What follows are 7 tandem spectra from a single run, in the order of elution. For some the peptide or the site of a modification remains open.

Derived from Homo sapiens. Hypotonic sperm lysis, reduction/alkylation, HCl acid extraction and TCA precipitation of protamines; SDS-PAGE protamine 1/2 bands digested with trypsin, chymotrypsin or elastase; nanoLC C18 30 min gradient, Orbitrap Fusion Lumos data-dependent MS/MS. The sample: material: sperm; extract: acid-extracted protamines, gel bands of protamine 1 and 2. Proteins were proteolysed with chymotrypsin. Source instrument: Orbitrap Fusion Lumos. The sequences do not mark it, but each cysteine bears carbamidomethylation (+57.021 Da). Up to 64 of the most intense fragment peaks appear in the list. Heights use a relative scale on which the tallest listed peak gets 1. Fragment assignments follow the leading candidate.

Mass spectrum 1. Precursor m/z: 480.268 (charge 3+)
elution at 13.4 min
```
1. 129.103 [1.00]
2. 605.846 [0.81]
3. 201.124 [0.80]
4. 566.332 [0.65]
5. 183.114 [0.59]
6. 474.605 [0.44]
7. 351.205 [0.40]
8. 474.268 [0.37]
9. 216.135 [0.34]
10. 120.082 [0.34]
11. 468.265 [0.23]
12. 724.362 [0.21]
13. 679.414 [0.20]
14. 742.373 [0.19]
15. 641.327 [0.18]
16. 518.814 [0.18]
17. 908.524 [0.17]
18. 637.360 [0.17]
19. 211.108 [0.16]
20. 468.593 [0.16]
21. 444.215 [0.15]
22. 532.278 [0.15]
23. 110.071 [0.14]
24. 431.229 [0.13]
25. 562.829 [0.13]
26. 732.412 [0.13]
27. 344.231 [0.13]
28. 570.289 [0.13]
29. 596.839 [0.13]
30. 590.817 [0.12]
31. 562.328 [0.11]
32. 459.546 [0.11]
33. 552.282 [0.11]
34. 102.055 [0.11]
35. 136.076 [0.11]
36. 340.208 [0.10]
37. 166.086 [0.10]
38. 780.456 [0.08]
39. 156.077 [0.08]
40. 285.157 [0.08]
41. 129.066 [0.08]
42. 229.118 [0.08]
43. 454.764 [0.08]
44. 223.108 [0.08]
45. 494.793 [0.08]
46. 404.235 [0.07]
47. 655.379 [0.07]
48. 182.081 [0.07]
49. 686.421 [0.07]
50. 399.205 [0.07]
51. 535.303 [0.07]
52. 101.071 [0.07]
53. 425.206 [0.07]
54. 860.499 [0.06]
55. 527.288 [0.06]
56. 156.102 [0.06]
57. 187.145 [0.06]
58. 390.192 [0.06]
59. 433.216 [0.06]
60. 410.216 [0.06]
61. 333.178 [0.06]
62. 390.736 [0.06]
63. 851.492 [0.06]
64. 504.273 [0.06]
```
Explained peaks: 166.09 is y1; 223.11 is y2; 351.21 is y3; 566.33 is y5; 679.41 is y6; 340.21 is y6^2; 780.46 is y7; 390.74 is y7^2; 851.49 is y8; 908.52 is y9; 454.76 is y9^2; 518.81 is y10^2; 562.33 is y11^2; 605.85 is y12^2; 404.24 is y12^3; 655.38 is y13^2; 229.12 is b2; 637.36 is b13^2; 596.84 is y12-18^2; 211.11 is b2-18; 570.29 is b6-18; 641.33 is b7-18; 742.37 is b8-18; 102.06 is a1; 201.12 is a2; 474.27 is precursor-18^3; 101.07 is int GA-28; 129.07 is int GA; 216.14 is int SK; 344.23 is int SKK; 120.08 is Imm-F; 474.61 is precursor-18^3 iso1; 562.83 is y11^2 iso1
Peptide matches:
  EVSSKGATISKKGF: secure
Calculated mass: 1437.7827 Da
Peptide ends: one end was not made by the enzyme
Residues whose order the peaks leave open: S10-K11

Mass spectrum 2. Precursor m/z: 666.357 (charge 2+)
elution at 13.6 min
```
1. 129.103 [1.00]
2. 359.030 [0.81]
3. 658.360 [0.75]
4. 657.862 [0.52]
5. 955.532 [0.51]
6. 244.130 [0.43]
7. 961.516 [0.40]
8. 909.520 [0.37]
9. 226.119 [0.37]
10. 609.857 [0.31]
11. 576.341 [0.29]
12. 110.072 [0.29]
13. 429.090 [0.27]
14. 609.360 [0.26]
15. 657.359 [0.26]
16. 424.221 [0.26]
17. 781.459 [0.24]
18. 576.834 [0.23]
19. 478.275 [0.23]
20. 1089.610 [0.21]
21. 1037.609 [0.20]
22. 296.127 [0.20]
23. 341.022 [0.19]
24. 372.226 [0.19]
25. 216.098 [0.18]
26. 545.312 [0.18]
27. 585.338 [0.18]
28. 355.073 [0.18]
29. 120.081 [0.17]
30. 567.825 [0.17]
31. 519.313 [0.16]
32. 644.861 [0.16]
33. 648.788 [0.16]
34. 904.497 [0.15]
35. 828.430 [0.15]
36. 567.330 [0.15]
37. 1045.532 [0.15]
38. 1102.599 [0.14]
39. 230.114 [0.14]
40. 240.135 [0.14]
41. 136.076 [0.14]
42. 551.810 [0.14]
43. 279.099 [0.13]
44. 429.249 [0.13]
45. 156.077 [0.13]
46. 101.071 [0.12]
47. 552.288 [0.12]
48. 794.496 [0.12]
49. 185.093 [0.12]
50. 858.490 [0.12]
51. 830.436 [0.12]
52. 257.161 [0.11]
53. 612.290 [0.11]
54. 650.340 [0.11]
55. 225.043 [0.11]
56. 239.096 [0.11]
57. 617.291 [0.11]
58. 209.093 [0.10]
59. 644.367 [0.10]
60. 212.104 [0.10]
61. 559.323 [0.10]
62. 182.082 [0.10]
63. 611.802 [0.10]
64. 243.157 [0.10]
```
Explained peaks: 244.13 is y2; 858.49 is y8; 955.53 is y9; 478.28 is y9^2; 1102.60 is y10; 551.81 is y10^2; 230.11 is b2; 226.12 is y2-18; 212.10 is b2-18; 101.07 is a1; 657.36 is precursor-18^2; 120.08 is Imm-F
Peptide matches:
  QTFPSGKRVSPQ: uncertain

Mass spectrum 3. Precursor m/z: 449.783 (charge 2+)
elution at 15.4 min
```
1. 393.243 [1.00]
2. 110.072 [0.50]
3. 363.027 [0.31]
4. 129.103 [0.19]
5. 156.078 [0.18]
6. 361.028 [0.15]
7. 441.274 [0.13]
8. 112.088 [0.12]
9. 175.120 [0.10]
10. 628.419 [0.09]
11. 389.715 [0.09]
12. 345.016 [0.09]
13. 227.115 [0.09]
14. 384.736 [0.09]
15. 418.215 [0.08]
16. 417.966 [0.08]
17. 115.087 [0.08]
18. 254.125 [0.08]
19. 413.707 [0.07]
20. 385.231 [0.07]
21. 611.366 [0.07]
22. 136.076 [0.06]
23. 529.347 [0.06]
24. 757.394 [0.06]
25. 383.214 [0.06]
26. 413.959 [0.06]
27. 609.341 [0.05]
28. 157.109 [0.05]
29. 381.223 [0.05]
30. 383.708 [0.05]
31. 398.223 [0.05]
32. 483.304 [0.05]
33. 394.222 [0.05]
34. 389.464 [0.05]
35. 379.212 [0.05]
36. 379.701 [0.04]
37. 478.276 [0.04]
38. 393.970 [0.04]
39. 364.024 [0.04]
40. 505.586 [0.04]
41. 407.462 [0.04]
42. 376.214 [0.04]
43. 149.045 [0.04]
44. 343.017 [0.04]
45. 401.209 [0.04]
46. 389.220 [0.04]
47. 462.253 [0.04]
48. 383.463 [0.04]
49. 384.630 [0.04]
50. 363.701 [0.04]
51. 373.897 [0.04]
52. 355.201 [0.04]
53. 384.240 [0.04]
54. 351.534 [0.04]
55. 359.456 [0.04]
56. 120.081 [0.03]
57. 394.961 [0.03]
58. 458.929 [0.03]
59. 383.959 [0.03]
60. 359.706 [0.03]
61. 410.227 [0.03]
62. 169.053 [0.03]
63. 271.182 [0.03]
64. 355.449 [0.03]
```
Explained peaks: 529.35 is y4; 628.42 is y5; 483.30 is b4; 611.37 is b5; 384.24 is b6^2; 271.18 is y2-17; 254.13 is b2-17; 441.27 is precursor-17^2; 112.09 is Imm-R-17
Peptide matches:
  NRVIQRL: probable
Calculated mass: 897.5508 Da
Residues whose order the peaks leave open: N1-R2

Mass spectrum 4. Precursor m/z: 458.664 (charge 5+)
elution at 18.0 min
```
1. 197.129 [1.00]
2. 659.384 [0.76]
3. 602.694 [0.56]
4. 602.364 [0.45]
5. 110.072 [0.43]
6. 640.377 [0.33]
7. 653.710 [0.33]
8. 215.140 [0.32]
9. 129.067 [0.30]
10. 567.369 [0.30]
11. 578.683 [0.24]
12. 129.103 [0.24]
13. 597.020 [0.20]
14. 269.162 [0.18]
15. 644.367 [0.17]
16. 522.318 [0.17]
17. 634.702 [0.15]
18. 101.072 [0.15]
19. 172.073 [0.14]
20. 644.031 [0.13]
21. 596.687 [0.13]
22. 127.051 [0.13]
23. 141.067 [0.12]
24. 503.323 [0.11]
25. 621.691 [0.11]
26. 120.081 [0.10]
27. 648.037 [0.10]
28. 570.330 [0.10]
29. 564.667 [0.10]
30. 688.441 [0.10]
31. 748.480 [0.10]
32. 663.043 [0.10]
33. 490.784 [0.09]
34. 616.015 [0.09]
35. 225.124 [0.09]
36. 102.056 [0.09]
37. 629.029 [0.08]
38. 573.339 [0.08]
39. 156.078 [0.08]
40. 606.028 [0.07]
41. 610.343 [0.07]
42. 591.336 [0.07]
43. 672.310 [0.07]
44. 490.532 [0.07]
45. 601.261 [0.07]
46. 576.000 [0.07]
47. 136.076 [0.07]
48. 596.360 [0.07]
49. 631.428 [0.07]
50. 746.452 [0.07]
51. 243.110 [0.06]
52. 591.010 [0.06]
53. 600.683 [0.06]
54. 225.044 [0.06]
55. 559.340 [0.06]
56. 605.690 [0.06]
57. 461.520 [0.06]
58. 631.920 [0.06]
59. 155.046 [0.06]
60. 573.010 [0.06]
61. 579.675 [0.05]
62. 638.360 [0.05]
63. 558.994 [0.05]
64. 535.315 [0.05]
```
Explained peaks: 269.16 is y2; 522.32 is y4; 748.48 is y6; 503.32 is y8^2; 567.37 is y9^2; 688.44 is y11^2; 578.68 is y14^3; 602.36 is y15^3; 640.38 is y16^3; 659.38 is y17^3; 225.12 is b2-18; 102.06 is a1; 215.14 is a2; 243.11 is int AGN; 110.07 is Imm-H; 602.69 is y15^3 iso1
Peptide matches:
  ELAGNASRDNKKTRIIPRHL: secure
Calculated mass: 2288.2825 Da
Residues whose order the peaks leave open: E1-A3, S7-D9, N10-K11, T13-R14, P17-R18, H19-L20

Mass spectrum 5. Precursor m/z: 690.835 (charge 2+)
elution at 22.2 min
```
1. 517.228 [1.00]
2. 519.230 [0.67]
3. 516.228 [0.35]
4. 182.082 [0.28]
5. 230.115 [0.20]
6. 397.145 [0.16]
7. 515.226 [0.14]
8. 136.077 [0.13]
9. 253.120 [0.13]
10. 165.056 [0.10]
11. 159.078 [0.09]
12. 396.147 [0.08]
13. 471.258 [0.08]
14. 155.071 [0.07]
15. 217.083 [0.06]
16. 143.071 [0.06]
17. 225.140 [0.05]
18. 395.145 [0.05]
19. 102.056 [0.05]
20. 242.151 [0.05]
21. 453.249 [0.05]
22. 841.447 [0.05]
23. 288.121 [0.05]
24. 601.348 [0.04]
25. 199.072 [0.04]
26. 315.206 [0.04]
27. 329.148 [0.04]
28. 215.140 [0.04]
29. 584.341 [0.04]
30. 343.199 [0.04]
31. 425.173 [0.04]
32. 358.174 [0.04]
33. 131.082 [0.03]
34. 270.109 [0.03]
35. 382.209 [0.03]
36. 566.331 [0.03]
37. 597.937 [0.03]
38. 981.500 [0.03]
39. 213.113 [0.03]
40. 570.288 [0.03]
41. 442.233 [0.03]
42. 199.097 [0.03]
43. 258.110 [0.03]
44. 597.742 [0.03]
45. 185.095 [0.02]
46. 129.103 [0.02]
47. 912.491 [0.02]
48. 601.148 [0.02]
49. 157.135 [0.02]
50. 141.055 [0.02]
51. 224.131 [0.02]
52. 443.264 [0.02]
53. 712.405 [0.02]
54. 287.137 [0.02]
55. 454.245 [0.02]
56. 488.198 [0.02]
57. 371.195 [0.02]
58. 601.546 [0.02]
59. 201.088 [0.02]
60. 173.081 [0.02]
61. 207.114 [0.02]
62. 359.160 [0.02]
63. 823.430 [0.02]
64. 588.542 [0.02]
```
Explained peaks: 182.08 is y1; 253.12 is y2; 159.08 is b2; 230.12 is b3; 343.20 is b4; 471.26 is b6; 584.34 is b7; 712.41 is b8; 841.45 is b9; 912.49 is b10; 382.21 is b5-18; 453.25 is b6-18; 566.33 is b7-18; 823.43 is b9-18; 981.50 is b11-18; 131.08 is a2; 315.21 is a4; 443.26 is a6; 242.15 is int AIG; 270.11 is int EAS-18; 288.12 is int EAS; 329.15 is int QEA; 359.16 is int ASEA; 371.20 is int LQE; 442.23 is int ALQE; 102.06 is Imm-E; 136.08 is Imm-Y
Peptide matches:
  SAAIGALQEASEAY: secure
Calculated mass: 1379.6569 Da
Peptide ends: one end was not made by the enzyme
Residues whose order the peaks leave open: S1-A2, G5-A6, S11-E12

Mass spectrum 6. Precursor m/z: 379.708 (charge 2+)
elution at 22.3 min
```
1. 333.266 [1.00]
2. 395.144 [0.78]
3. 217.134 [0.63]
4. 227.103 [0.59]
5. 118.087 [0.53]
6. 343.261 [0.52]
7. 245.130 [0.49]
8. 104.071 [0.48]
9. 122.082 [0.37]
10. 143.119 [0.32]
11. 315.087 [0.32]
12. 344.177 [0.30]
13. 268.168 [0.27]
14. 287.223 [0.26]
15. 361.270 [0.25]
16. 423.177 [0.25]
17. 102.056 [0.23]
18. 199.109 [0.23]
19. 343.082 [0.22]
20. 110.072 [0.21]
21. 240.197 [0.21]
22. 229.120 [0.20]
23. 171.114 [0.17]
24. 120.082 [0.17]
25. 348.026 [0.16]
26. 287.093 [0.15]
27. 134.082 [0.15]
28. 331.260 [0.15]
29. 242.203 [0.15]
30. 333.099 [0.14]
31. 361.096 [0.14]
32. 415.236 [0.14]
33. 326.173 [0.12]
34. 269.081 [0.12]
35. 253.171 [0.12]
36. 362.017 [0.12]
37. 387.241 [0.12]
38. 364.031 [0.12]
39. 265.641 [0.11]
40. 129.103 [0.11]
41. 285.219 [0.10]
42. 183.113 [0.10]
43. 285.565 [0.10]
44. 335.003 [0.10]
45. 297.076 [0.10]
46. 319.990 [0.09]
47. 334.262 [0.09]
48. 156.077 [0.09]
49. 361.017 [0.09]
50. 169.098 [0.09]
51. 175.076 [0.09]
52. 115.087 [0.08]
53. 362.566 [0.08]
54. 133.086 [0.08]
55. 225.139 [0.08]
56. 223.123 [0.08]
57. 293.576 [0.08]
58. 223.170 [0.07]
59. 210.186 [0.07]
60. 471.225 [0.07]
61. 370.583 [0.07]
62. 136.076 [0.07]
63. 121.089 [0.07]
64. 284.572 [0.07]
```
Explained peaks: 118.09 is y1; 171.11 is b2; 268.17 is b3; 415.24 is b4; 229.12 is y2-18; 326.17 is y3-18; 143.12 is a2; 387.24 is a4; 102.06 is Imm-E; 120.08 is Imm-F
Peptide matches:
  VAPFPEV: uncertain

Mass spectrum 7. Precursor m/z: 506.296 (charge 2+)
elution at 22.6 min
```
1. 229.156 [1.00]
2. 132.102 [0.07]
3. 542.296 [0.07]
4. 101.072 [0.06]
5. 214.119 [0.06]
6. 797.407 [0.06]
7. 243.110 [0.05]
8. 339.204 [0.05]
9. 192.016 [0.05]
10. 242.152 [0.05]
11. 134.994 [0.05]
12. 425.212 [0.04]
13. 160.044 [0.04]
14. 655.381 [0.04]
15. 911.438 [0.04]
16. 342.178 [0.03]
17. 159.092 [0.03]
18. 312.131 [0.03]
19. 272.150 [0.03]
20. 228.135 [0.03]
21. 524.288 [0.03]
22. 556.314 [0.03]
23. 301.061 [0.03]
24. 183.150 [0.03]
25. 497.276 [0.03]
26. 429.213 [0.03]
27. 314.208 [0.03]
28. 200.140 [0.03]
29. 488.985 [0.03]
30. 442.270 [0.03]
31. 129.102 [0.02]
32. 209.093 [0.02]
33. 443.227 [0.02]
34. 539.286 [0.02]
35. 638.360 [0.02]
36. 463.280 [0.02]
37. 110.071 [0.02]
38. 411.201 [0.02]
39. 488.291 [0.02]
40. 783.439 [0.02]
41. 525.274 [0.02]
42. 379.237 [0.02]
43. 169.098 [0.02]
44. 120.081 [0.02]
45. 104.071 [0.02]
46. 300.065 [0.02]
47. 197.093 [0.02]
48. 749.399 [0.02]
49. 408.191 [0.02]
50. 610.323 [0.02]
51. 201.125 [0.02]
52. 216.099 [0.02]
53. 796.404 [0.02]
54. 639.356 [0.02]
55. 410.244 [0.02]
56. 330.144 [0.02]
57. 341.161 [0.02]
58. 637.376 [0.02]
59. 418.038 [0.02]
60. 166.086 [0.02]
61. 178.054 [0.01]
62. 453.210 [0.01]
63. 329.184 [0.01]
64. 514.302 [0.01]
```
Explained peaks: 132.10 is y1; 229.16 is y2; 214.12 is b2; 342.18 is b3; 429.21 is b4; 542.30 is b5; 655.38 is b6; 783.44 is b7; 339.20 is y3-18; 197.09 is b2-17; 411.20 is b4-18; 524.29 is b5-18; 525.27 is b5-17; 637.38 is b6-18; 514.30 is a5; 201.13 is int SL; 216.10 is int QS; 242.15 is int LQ; 243.11 is int NQ; 312.13 is int NQS-18; 314.21 is int SLL; 329.18 is int QSL; 330.14 is int NQS; 442.27 is int QSLL; 443.23 is int NQSL; 101.07 is Imm-Q
Peptide matches:
  VNQSLLQPL: secure
Calculated mass: 1010.5760 Da
Peptide ends: one end was not made by the enzyme
Residues whose order the peaks leave open: V1-N2